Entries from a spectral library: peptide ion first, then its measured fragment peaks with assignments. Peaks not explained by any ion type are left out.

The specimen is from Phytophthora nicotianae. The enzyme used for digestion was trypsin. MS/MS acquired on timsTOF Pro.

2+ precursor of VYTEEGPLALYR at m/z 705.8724
321.159 4 <y2-17>
346.176 4 <b3-18>
451.263 3 <y3>
493.236 8 <b4>
522.300 11 <y4>
661.290 3 <b6-18>
732.443 33 <y6>
789.466 85 <y7>
900.507 4 <y8-18>
918.508 69 <y8>
942.459 4 <b9-18>
1029.537 5 <y9-18>
1047.553 42 <y9>
1148.597 100 <y10>
Reliability: very high

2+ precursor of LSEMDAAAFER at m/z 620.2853
312.156 9 <b3-18>
451.235 6 <y3>
455.709 6 <y8^2>
504.250 3 <y4-18>
522.267 17 <y4>
554.743 7 <y10-18^2>
576.234 7 <b5>
593.302 23 <y5>
629.259 5 <b6-18>
664.345 49 <y6>
718.309 7 <b7>
779.368 73 <y7>
789.345 8 <b8>
892.404 5 <y8-18>
910.408 76 <y8>
1039.457 44 <y9>
1108.464 9 <y10-18>
1126.489 48 <y10>
1239.567 100 <parent>
Reliability: very high

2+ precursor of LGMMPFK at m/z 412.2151
294.183 4 <y2>
302.155 3 <b3>
320.114 1 <int GMM>
391.236 17 <y3>
522.280 17 <y4>
653.320 12 <y5>
710.340 100 <y6>
Reliability: very high

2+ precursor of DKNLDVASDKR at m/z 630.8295
576.317 2 <y5>
586.286 1 <b5>
675.382 1 <y6>
790.407 4 <y7>
903.492 3 <y8>
958.446 4 <b9>
1017.536 6 <y9>
1260.658 100 <parent>
Reliability: very high

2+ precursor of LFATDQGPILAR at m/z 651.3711
261.162 13 <b2>
332.198 6 <b3>
359.240 10 <y3>
433.247 4 <b4>
435.191 3 <int FATD>
512.279 3 <y10-18^2>
530.271 9 <b5-18>
548.276 5 <b5>
569.376 20 <y5>
626.403 49 <y6>
658.326 3 <b6-18>
676.337 2 <b6>
733.355 4 <b7>
737.432 3 <y7-17>
754.460 36 <y7>
869.490 40 <y8>
943.494 8 <b9>
953.514 6 <y9-17>
970.535 71 <y9>
1041.570 100 <y10>
1170.627 8 <y11-18>
1188.649 18 <y11>
Reliability: very high

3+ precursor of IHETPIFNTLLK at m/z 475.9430
251.152 2 <b2>
280.648 2 <b5-18^2>
363.169 2 <int FNT>
373.283 3 <y3>
380.195 7 <b3>
463.224 2 <b4-18>
473.289 3 <y8^2>
474.332 7 <y4>
481.244 43 <b4>
550.300 3 <a5>
560.289 2 <b5-18>
570.361 3 <y5-18>
571.346 9 <y5-17>
578.295 18 <b5>
588.373 38 <y5>
656.862 8 <y11^2>
663.386 5 <a6>
673.365 2 <b6-18>
691.379 40 <b6>
717.433 5 <y6-18>
718.419 10 <y6-17>
735.440 100 <y6>
838.448 5 <b7>
848.536 6 <y7>
945.574 1 <y8>
Reliability: very high